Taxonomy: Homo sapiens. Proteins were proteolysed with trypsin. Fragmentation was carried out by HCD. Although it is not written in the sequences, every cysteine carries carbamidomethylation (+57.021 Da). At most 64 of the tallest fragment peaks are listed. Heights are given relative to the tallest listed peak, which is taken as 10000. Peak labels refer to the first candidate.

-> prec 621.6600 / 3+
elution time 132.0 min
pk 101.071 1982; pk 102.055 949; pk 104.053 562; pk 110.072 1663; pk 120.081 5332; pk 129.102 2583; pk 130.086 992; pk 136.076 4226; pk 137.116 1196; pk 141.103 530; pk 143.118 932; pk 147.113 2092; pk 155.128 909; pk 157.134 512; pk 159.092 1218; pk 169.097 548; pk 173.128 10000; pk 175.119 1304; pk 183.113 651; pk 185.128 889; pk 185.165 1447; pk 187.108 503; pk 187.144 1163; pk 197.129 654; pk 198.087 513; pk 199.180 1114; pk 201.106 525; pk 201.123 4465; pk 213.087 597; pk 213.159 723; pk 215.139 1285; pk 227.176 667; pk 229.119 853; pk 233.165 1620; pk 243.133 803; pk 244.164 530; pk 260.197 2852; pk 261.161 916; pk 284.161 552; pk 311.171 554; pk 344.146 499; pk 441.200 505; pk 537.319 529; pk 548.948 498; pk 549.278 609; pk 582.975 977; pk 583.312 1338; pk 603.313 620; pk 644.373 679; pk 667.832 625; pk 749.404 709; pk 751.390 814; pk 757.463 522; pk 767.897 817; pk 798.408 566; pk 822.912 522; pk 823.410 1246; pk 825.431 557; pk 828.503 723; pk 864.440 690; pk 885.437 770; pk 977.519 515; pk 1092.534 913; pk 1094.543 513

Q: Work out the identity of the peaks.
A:
147.113  y1 +K
260.197  y2 +L
749.404  y6
977.519  y8 +LD
1092.534  y9 +D
603.313  y10^2 +I
667.832  y11^2 +E
767.897  y13^2 +SL
201.123  b2 +TV
129.102  y1-18
130.086  y1-17
822.912  y14-18^2
823.410  y14-17^2
183.113  b2-18
311.171  b3-18
173.128  a2
344.146  internal DLD
101.071  imm Q
102.055  imm E
104.053  imm M

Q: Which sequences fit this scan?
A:
* TVQSLEIDLDSMRN(deam)LK, highly likely